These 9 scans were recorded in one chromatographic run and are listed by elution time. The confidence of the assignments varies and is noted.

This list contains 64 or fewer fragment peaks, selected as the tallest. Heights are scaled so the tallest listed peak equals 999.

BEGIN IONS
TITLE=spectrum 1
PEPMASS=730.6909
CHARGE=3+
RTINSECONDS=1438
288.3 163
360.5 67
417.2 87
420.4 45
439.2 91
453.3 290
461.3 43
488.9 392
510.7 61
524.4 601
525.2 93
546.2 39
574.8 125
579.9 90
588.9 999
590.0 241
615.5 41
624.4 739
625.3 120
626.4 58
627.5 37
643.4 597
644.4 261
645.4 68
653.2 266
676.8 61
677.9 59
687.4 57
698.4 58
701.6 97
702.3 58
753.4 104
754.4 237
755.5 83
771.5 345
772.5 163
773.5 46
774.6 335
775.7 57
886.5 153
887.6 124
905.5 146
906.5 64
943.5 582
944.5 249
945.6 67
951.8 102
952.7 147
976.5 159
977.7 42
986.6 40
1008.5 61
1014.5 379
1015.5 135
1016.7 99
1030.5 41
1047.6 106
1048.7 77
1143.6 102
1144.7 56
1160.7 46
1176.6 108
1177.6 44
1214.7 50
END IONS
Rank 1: [iTRAQ8plex]-REEGEAAEAGDQPEELR - 99%
Mods: an iTRAQ 8-plex tag on the N-terminus; Precursor neutral mass: 2189.051 Da
Fragment ions: 288.3 (y2); 417.2 (y3); 546.2 (y4); 643.4 (y5); 771.5 (y6); 886.5 (y7); 943.5 (y8); 1014.5 (y9); 1143.6 (y10); 1214.7 (y11); 461.3 (b1); 905.5 (b5); 453.3 (b5^2); 976.5 (b6); 488.9 (b6^2); 1047.6 (b7); 524.4 (b7^2); 1176.6 (b8); 588.9 (b8^2); 624.4 (b9^2); 653.2 (b10^2); 774.6 (b12^2); 951.8 (b15^2); 1008.5 (b16^2); 753.4 (y6-H2O); 754.4 (y6-NH3); 1030.5 (b7-NH3); 579.9 (b8-H2O^2); 615.5 (b9-H2O^2); 644.4 (y5 M+1); 755.5 (y6-NH3 M+1); 772.5 (y6 M+1); 906.5 (b5 M+1); 944.5 (y8 M+1); 977.7 (b6 M+1); 1015.5 (y9 M+1); 1048.7 (b7 M+1); 1144.7 (y10 M+1); 1177.6 (b8 M+1)

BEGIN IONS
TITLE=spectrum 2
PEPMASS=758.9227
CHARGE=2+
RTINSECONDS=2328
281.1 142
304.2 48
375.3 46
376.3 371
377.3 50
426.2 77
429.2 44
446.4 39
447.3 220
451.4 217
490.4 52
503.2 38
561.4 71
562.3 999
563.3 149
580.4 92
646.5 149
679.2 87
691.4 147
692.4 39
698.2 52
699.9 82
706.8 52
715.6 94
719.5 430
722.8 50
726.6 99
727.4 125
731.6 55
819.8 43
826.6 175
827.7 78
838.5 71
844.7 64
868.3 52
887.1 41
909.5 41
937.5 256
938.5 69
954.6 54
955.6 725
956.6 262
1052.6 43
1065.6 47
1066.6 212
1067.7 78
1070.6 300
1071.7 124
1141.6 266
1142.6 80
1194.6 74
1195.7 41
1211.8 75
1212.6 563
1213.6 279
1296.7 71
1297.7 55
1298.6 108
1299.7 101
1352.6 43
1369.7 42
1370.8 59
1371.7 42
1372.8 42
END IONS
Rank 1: [iTRAQ8plex]-AADEFVEK[iTRAQ8plex] - 99%
Mods: an iTRAQ 8-plex tag on the N-terminus and an iTRAQ 8-plex tag on K8; Precursor neutral mass: 1515.831 Da
Fragment ions: 451.4 (y1); 580.4 (y2); 826.6 (y4); 955.6 (y5); 1070.6 (y6); 1141.6 (y7); 376.3 (b1); 447.3 (b2); 562.3 (b3); 691.4 (b4); 838.5 (b5); 937.5 (b6); 1066.6 (b7); 1052.6 (y6-H2O); 429.2 (b2-H2O); 909.5 (a6); 377.3 (b1 M+1); 563.3 (b3 M+1); 692.4 (b4 M+1); 827.7 (y4 M+1); 956.6 (y5 M+1); 1067.7 (b7 M+1); 1071.7 (y6 M+1); 1142.6 (y7 M+1)

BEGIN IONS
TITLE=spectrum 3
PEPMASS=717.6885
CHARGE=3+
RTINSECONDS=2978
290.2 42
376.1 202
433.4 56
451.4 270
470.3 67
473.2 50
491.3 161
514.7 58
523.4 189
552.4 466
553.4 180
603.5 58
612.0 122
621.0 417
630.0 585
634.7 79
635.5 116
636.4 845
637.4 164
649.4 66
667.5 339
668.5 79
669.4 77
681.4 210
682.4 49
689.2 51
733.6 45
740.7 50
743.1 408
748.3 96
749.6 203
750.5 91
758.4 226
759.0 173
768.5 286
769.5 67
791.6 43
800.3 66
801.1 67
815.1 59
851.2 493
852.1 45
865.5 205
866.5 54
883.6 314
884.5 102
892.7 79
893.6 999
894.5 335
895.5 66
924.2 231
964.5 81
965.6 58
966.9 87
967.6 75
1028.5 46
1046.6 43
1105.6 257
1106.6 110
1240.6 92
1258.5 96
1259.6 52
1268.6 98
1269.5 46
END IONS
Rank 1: [iTRAQ8plex]-AM[Oxidation]LPC[Carbamidomethyl]PDYDTDTK[iTRAQ8plex] - 99%
Mods: an iTRAQ 8-plex tag on the N-terminus, oxidation on M2, carbamidomethylation on C5 and an iTRAQ 8-plex tag on K13; Precursor neutral mass: 2150.044 Da
Fragment ions: 451.4 (y1); 552.4 (y2); 667.5 (y3); 768.5 (y4); 883.6 (y5); 1046.6 (y6); 630.0 (y8^2); 758.4 (y10^2); 815.1 (y11^2); 523.4 (b2); 636.4 (b3); 893.6 (b5); 1105.6 (b7); 1268.6 (b8); 743.1 (b10^2); 800.3 (b11^2); 851.2 (b12^2); 433.4 (y1-H2O); 649.4 (y3-H2O); 621.0 (y8-H2O^2); 749.6 (y10-H2O^2); 791.6 (b11-H2O^2); 865.5 (y5-H2O or a5); 637.4 (b3 M+1); 668.5 (y3 M+1); 769.5 (y4 M+1); 884.5 (y5 M+1); 894.5 (b5 M+1); 1106.6 (b7 M+1); 1269.5 (b8 M+1)

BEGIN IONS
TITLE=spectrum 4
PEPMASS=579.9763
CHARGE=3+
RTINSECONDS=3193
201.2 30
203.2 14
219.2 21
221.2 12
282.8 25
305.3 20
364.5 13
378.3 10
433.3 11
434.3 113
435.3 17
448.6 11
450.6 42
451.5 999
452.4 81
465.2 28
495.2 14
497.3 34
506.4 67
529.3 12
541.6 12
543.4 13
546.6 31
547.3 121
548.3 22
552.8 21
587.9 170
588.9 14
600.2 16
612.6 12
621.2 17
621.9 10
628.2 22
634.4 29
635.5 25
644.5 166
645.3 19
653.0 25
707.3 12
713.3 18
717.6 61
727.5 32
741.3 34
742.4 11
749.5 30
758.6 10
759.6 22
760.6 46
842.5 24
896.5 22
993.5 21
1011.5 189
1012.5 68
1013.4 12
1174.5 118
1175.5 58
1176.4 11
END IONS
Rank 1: [iTRAQ8plex]-ELSDM[Oxidation]DYLK[iTRAQ8plex] - 99%
Mods: an iTRAQ 8-plex tag on the N-terminus, oxidation on M5 and an iTRAQ 8-plex tag on K9; Precursor neutral mass: 1736.907 Da
Fragment ions: 451.5 (y1); 282.8 (y2^2); 727.5 (y3); 842.5 (y4); 552.8 (y6^2); 653.0 (y8^2); 434.3 (b1); 547.3 (b2); 634.4 (b3); 749.5 (b4); 896.5 (b5); 1011.5 (b6); 506.4 (b6^2); 1174.5 (b7); 587.9 (b7^2); 644.5 (b8^2); 993.5 (b6-H2O); 497.3 (b6-H2O^2); 435.3 (b1 M+1); 452.4 (y1 M+1); 548.3 (b2 M+1); 1012.5 (b6 M+1); 1175.5 (b7 M+1)

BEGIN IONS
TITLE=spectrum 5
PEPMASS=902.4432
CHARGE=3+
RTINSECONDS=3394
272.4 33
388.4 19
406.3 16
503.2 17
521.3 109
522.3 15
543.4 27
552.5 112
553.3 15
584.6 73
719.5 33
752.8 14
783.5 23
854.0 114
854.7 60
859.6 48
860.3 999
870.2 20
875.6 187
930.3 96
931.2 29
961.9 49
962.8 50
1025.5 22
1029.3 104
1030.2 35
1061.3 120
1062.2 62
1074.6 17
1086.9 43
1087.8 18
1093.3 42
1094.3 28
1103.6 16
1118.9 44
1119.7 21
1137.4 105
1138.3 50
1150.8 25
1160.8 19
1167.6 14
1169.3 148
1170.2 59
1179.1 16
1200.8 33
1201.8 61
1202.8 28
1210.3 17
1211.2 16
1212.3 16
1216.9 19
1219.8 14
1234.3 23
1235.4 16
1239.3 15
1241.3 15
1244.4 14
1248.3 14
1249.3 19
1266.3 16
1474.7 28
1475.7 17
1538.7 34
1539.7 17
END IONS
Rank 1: [iTRAQ8plex]-TDM[Oxidation]DNQIVVSDYAQM[Oxidation]DRVLR - 90%
Mods: an iTRAQ 8-plex tag on the N-terminus, oxidation on M3 and oxidation on M15; Precursor neutral mass: 2704.308 Da
Fragment ions: 543.4 (y4); 272.4 (y4^2); 584.6 (y9^2); 961.9 (y16^2); 1093.3 (y18^2); 521.3 (b2); 783.5 (b4); 1025.5 (b6); 1538.7 (b11); 522.3 (b2 M+1); 1539.7 (b11 M+1)

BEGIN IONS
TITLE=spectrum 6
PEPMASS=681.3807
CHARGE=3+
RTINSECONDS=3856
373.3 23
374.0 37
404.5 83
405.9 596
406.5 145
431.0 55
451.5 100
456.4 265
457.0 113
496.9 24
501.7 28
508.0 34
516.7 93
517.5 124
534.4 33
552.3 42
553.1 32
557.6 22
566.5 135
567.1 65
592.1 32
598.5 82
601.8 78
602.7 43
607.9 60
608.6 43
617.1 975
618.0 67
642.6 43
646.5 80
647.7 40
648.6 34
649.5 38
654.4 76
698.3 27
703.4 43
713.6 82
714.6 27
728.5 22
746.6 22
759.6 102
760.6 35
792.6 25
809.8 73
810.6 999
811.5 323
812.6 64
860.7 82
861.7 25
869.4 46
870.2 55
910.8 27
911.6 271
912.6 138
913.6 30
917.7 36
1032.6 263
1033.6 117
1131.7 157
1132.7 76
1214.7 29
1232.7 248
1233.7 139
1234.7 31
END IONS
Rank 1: [iTRAQ8plex]-VIELTGDVTPDM[Oxidation]K[iTRAQ8plex] - 99%
Mods: an iTRAQ 8-plex tag on the N-terminus, oxidation on M12 and an iTRAQ 8-plex tag on K13; Precursor neutral mass: 2041.120 Da
Fragment ions: 451.5 (y1); 598.5 (y2); 713.6 (y3); 810.6 (y4); 405.9 (y4^2); 911.6 (y5); 456.4 (y5^2); 592.1 (y8^2); 642.6 (y9^2); 404.5 (b1); 517.5 (b2); 646.5 (b3); 759.6 (b4); 860.7 (b5); 917.7 (b6); 1032.6 (b7); 1131.7 (b8); 566.5 (b8^2); 1232.7 (b9); 617.1 (b9^2); 792.6 (y4-H2O); 714.6 (y3 M+1); 760.6 (b4 M+1); 811.5 (y4 M+1); 861.7 (b5 M+1); 912.6 (y5 M+1); 1033.6 (b7 M+1); 1132.7 (b8 M+1); 1233.7 (b9 M+1)

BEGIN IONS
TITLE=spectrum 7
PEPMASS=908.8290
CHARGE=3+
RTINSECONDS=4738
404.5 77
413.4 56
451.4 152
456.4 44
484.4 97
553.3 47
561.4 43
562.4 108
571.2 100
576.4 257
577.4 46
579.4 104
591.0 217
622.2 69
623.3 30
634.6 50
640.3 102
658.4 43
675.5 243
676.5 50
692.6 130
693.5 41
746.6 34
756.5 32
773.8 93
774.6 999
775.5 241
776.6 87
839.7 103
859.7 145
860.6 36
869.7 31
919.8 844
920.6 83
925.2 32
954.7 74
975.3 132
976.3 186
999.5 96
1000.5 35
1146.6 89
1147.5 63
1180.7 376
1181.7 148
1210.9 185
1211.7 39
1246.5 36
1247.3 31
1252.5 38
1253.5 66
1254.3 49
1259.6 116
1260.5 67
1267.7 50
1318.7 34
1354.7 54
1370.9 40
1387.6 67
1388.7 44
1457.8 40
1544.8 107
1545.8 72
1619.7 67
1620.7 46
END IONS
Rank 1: [iTRAQ8plex]-GTDEC[Carbamidomethyl]AIESIAM[Oxidation]AAIPIPK[iTRAQ8plex]L - 45%
Precursor neutral mass: 2723.465 Da
Fragment ions: 774.6 (y4); 1457.8 (y11); 1544.8 (y12); 1180.7 (b8); 591.0 (b8^2); 1267.7 (b9); 976.3 (b16^2); 756.5 (y4-H2O); 775.5 (y4 M+1); 1181.7 (b8 M+1); 1545.8 (y12 M+1)

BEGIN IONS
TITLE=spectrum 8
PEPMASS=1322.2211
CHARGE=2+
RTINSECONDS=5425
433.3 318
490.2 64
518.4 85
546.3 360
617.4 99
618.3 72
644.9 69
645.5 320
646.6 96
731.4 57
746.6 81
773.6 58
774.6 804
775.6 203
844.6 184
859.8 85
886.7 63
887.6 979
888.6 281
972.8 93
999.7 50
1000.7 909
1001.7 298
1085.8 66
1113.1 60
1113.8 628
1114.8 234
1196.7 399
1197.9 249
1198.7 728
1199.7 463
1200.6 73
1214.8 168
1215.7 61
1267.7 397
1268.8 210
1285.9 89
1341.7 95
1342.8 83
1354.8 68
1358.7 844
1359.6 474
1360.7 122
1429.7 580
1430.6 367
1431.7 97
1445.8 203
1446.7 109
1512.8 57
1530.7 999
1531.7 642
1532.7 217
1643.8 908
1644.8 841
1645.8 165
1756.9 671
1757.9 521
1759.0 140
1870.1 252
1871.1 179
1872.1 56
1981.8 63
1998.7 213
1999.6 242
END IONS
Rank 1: [iTRAQ8plex]-QLVEIILTAC[Carbamidomethyl]PQELIQAEDR - 99%
Mods: an iTRAQ 8-plex tag on the N-terminus and carbamidomethylation on C10; Precursor neutral mass: 2642.428 Da
Fragment ions: 490.2 (y4); 731.4 (y6); 844.6 (y7); 1198.7 (y10); 1358.7 (y11); 1429.7 (y12); 1530.7 (y13); 1643.8 (y14); 1756.9 (y15); 1870.1 (y16); 433.3 (b1); 546.3 (b2); 645.5 (b3); 774.6 (b4); 887.6 (b5); 1000.7 (b6); 1113.8 (b7); 1214.8 (b8); 1285.9 (b9); 1445.8 (b10); 1341.7 (y11-NH3); 1512.8 (y13-H2O); 1196.7 (b8-H2O); 1267.7 (b9-H2O); 518.4 (a2); 617.4 (a3); 746.6 (a4); 859.8 (a5); 972.8 (a6); 1085.8 (a7); 646.6 (b3 M+1); 775.6 (b4 M+1); 888.6 (b5 M+1); 1001.7 (b6 M+1); 1114.8 (b7 M+1); 1199.7 (y10 M+1); 1215.7 (b8 M+1); 1342.8 (y11-NH3 M+1); 1359.6 (y11 M+1); 1430.6 (y12 M+1); 1446.7 (b10 M+1); 1531.7 (y13 M+1); 1644.8 (y14 M+1); 1757.9 (y15 M+1); 1871.1 (y16 M+1)

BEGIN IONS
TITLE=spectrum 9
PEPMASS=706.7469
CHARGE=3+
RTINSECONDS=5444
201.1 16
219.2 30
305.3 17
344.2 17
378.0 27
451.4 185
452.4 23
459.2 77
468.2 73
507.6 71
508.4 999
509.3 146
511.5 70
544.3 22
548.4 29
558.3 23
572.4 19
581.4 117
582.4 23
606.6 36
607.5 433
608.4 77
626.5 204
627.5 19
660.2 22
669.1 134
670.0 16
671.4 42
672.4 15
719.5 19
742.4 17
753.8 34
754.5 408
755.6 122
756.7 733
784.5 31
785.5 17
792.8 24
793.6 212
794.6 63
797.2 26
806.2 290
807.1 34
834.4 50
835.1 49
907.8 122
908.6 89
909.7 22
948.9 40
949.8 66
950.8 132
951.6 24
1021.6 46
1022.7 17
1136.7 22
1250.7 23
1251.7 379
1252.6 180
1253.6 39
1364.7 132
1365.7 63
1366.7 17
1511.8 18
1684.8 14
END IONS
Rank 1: [iTRAQ8plex]-YILVDIDDIFVGK[iTRAQ8plex] - 99%
Mods: an iTRAQ 8-plex tag on the N-terminus and an iTRAQ 8-plex tag on K13; Precursor neutral mass: 2117.219 Da
Fragment ions: 451.4 (y1); 508.4 (y2); 607.5 (y3); 754.5 (y4); 468.2 (b1); 581.4 (b2); 793.6 (b4); 1021.6 (b6); 511.5 (b6^2); 1136.7 (b7); 1251.7 (b8); 626.5 (b8^2); 1364.7 (b9); 1511.8 (b10); 756.7 (b10^2); 806.2 (b11^2); 834.4 (b12^2); 797.2 (b11-H2O^2); 452.4 (y1 M+1); 509.3 (y2 M+1); 582.4 (b2 M+1); 608.4 (y3 M+1); 755.6 (y4 M+1); 794.6 (b4 M+1); 1022.7 (b6 M+1); 1252.6 (b8 M+1); 1365.7 (b9 M+1)

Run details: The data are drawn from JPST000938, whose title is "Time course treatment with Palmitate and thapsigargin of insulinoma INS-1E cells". Sample species: Rattus rattus. Rat INS-1E insulinoma cells were treated with palmitate or thapsigargin over a time course (0, 4, 16, 24 h) in biological duplicate, each set labelled with iTRAQ 8-plex. The study maps the beta-cell proteome response to lipotoxicity and ER stress. Recorded for this sample: material: INS-1E insulinoma cells; strain: INS-1E. The proteins underwent trypsin digestion. Precursors were fragmented using CID; instrument: LTQ Orbitrap Velos. Fragment tolerance: 0.5 m/z.